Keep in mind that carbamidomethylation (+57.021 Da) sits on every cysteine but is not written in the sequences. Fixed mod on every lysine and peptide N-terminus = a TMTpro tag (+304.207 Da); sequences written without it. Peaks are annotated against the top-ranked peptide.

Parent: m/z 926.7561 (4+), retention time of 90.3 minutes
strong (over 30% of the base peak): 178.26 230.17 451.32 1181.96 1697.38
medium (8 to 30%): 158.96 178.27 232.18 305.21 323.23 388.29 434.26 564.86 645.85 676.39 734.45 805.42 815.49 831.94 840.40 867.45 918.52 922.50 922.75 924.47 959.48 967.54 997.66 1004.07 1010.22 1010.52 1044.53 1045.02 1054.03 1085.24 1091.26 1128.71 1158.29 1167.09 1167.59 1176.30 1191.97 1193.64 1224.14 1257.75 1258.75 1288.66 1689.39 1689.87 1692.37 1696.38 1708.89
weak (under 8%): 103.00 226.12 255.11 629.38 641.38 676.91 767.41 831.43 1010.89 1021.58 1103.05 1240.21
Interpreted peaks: no assignments
Best match: not identified

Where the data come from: Sample: Mus musculus. Experimental condition: material: heart. Peptides were generated by digestion with trypsin. Spectra from Orbitrap Fusion Lumos, fragmentation method HCD.